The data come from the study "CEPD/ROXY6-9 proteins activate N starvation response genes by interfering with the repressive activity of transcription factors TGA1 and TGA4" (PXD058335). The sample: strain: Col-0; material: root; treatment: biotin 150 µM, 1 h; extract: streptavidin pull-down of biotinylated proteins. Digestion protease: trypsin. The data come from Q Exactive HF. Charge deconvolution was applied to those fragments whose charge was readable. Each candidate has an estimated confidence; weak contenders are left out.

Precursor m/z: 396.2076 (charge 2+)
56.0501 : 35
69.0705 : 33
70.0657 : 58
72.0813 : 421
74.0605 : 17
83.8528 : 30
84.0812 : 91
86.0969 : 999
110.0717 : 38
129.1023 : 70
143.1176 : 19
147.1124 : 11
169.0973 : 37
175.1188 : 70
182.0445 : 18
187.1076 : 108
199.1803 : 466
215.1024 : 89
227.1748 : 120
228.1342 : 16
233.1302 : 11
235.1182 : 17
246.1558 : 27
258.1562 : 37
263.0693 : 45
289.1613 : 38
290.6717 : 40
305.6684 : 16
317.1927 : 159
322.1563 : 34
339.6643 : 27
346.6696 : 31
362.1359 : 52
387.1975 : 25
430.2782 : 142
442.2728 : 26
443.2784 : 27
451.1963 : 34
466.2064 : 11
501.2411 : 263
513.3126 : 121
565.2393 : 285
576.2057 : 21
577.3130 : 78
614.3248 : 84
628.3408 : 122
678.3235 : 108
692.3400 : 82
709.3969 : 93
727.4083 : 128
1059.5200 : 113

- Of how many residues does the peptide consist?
  Number of residues: 7.

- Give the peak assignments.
  * 175.12 = y1 +R
* 246.16 = y2 +A
* 317.19 = y3 +A
* 430.28 = y4 +I
* 577.31 = y5 +M[Oxidation]
* 289.16 = y5^2
* 692.34 = y6 +D
* 346.67 = y6^2
* 215.10 = b2 +VD
* 362.14 = b3 +M[Oxidation]
* 513.31 = y5-64
* 628.34 = y6-64
* 187.11 = a2
* 387.20 = precursor-18^2
* 263.07 = int. DM[Oxidation]
* 72.08 = immonium V
* 86.10 = immonium L/I

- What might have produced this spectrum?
  VDM[Oxidation]IAAR (firm, 99%)

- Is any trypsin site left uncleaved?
  There are none.

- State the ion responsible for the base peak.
  The ion immonium L/I gives the peak at m/z 86.0969; it corresponds to the immonium ion of leucine or isoleucine.

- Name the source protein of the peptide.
  Phragmoplastin DRP1A (DRP1A, P42697), residues 252 to 258 (shared; other genes: 5).